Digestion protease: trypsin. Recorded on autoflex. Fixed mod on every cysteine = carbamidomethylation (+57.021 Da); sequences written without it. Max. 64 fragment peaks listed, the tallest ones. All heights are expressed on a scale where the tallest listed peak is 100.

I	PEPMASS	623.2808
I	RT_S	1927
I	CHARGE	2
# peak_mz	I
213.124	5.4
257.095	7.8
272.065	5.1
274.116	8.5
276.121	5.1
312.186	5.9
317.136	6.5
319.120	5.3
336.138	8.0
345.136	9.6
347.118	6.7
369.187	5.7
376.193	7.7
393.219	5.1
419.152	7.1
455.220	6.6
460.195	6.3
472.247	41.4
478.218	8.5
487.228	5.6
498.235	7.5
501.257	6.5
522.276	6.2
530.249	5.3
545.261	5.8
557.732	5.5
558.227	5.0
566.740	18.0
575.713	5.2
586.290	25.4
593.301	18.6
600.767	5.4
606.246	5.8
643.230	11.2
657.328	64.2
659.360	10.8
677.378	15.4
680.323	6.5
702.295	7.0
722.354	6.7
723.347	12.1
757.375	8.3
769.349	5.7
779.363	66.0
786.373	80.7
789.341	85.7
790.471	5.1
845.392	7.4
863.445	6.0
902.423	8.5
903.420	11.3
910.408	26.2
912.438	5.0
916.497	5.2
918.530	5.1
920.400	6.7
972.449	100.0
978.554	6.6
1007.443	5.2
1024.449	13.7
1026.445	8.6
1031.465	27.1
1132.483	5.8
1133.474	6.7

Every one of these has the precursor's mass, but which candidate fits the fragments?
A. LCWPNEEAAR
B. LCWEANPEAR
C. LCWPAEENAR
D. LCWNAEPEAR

LCWEANPEAR (B). b and y ion matches: 5 for A, 8 for B, 5 for C and 6 for D.

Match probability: 99%
Assigned peaks:
ion	m/z
b(2)	274.116
internal-CW-CO	319.120
internal-CW	347.118
y(4)-NH3	455.220
b(3)	460.195
y(4)	472.247
y(8)-NH3 2+	478.218
y(9)-H2O 2+	557.732
y(9)-NH3 2+	558.227
y(9) 2+	566.740
y(5)	586.290
y(6)	657.328
y(7)-NH3	769.349
y(7)	786.373
y(8)	972.449
y(9)	1132.483